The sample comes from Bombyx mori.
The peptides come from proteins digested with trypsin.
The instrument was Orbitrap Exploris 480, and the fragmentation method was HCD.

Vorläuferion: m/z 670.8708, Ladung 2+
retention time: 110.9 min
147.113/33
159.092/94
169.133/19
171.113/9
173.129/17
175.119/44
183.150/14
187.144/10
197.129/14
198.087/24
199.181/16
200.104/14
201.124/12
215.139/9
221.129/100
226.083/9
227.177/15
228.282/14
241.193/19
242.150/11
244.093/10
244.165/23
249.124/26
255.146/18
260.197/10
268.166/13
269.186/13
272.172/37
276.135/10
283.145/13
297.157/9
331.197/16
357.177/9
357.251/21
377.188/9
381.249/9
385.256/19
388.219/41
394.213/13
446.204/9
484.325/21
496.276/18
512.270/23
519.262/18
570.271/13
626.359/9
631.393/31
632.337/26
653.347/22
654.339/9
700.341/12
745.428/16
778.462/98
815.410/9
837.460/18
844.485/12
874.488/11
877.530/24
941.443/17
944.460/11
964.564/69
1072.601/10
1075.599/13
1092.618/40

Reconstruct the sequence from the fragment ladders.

Neutral precursor mass: 1339.727 Da, from m/z 670.8708 at charge 2+.

y ions, from the C-terminus, starting at water plus a proton (19.018):
y1 175.119: +156.101 = R
y2 272.172: +97.053 = P
y3 385.256: +113.084 = L/I
y4 484.325: +99.069 = V
y5 631.393: +147.068 = F
y6 778.462: +147.069 = F
y7 877.530: +99.068 = V
y8 964.564: +87.034 = S
y9 1092.618: +128.054 = Q
Last y -> MH+ (whole peptide): 248.12 = a mass that would fit F + T

These singly charged ions give only part of the sequence: (248.12 Da)QSVFFVLPR. L = Leu or Ile.

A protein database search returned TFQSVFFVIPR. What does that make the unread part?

TF accounts for the 248.12 gap (calc. 248.116).
Peptide mass: 1339.729 Da (calculated).

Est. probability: 0.99
Fragment assignments:
175.119 → y1
221.129 → a2
249.124 → b2
255.146 → y2-17
272.172 → y2
276.135 → int. FQ
385.256 → y3
394.213 → int. VFF
446.204 → b4-18
484.325 → y4
631.393 → y5
778.462 → y6
877.530 → y7
964.564 → y8
1075.599 → y9-17
1092.618 → y9